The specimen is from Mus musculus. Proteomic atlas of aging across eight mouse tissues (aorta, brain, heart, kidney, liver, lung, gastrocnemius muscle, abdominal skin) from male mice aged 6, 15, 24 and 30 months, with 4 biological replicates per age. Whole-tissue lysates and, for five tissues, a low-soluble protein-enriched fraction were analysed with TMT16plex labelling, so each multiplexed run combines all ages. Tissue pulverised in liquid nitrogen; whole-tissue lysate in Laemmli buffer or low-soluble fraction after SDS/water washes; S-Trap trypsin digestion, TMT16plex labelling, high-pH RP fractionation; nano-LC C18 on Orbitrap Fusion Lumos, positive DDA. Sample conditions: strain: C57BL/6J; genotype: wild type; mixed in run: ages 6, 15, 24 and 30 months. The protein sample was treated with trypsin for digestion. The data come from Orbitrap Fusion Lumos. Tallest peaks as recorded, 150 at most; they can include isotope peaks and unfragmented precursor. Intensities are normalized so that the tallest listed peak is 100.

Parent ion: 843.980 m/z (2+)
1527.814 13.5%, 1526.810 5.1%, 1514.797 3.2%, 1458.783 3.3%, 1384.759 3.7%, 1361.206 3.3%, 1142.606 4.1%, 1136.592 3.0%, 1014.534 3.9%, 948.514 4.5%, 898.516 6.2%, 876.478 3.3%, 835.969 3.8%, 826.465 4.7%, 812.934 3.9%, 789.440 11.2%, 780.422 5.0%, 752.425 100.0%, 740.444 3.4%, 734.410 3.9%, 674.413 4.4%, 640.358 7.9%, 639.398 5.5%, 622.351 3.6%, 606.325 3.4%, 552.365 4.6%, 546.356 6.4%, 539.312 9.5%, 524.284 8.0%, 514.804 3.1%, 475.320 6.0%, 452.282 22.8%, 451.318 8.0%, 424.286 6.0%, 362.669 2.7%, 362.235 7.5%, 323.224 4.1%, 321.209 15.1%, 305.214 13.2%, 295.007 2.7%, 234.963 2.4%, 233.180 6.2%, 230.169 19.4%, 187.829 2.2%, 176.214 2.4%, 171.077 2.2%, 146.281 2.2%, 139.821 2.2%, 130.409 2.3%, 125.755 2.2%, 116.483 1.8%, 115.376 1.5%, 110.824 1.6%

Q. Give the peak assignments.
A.
451.32: y1 +K[TMTpro]
552.37: y2 +T
639.40: y3 +S
740.44: y4 +T
898.52: y6 +SA
362.24: b1 +[TMTpro]-G
475.32: b2 +L
546.36: b3 +A
674.41: b4 +Q
789.44: b5 +D
876.48: b6 +S
305.21: intact tag

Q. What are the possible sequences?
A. [TMTpro]-GLAQDSATSTK[TMTpro] (99%)

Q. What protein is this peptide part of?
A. 3-hydroxyisobutyrate dehydrogenase, mitochondrial (Hibadh, Q99L13), residues 286 to 296.

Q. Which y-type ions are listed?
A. y1, y2, y3, y4 and y6.

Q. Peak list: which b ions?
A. b1, b2, b3, b4, b5 and b6.

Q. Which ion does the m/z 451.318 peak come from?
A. You are looking at y1 at m/z 451.318, which corresponds to the last residue (K), charge 1+.